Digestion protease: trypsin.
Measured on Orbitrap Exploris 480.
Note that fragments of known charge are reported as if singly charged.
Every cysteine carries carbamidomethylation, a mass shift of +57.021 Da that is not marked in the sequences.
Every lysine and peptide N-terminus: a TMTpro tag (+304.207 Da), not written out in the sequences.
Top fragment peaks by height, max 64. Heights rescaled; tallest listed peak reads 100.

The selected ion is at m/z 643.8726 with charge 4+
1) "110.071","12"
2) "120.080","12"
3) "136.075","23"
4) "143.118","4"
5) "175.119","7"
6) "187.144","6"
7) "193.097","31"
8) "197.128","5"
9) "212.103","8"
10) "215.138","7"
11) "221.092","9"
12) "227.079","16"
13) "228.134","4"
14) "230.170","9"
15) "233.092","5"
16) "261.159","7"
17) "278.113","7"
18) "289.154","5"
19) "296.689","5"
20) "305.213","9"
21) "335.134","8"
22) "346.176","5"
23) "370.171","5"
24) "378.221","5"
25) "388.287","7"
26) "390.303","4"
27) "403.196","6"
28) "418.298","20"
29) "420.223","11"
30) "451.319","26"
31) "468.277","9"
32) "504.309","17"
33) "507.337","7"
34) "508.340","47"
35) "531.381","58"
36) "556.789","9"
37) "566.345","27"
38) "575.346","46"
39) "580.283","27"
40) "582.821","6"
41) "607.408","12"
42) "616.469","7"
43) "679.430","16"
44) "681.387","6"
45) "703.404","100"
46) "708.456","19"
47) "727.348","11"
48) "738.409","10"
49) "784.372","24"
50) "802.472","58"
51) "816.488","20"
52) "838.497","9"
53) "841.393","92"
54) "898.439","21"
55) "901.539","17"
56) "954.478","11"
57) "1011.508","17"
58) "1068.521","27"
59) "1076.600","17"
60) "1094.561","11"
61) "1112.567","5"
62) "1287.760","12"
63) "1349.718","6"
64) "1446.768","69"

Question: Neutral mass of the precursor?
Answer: The expression (m/z − 1.00728) × 4 evaluates to 2571.461 Da.

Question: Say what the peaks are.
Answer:
mz,ion
451.319,y1
566.345,y2
679.430,y3
816.488,y4
1076.600,y6
504.309,b3
575.346,b4
703.404,b5
802.472,b6
901.539,b7
370.171,int(PNAS)
110.071,Imm-H
136.075,Imm-Y
305.213,intact tag

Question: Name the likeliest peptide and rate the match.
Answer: AAGAQVVLIPNASPYHLDK, probability 99%

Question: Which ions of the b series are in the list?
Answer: b3, b4, b5, b6 and b7.